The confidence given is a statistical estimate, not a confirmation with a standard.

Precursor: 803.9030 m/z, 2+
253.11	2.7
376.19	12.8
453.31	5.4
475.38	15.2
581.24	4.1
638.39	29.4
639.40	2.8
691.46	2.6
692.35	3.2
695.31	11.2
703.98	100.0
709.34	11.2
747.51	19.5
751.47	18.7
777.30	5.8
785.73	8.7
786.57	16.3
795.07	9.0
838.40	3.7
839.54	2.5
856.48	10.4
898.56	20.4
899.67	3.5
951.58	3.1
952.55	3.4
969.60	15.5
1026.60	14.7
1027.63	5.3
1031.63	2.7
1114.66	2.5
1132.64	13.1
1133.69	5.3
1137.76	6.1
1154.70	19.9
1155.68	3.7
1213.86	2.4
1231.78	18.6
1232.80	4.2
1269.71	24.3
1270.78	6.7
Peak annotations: y3 at 376.19; y4 at 475.38; y5 at 638.39; y6 at 751.47; y7 at 898.56; y8 at 1026.60; y9 at 1154.70; y10 at 1269.71; y11(2+) at 703.98; y12(2+) at 747.51; b4 at 453.31; b5 at 581.24; b6 at 709.34; b7 at 856.48; b8 at 969.60; b9 at 1132.64; b10 at 1231.78; y9-NH3 at 1137.76; b6-H2O at 691.46; b6-NH3 at 692.35; b7-H2O at 838.40; b8-H2O at 951.58; b8-NH3 at 952.55; b9-H2O at 1114.66; p-H2O(2+) at 795.07; y5 iso1 at 639.40; y7 iso1 at 899.67; y8 iso1 at 1027.63; b9 iso1 at 1133.69; y9 iso1 at 1155.68; b10 iso1 at 1232.80; y10 iso1 at 1270.78
Suggested sequence: LSHDQQFLYVSNR [99%]
Formula: C71H107N21O22; Monoisotopic mass: 1605.7900 Da; Precursor mass error: +0.9 ppm; Protein match: Uncharacterized protein SAV1921 (SAV1921, Q99SW6); Location: 248-260

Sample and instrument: The sample was taken from Staphylococcus aureus subsp. aureus str. Newman. Experimental condition: strain: Newman; material: cells; medium: chemically defined medium without methionine; treatment: methionine addition after methionine deprivation; dose: 10 mM methionine. The protease here was trypsin. Fragment masses are of low resolution, good to about 0.5 m/z.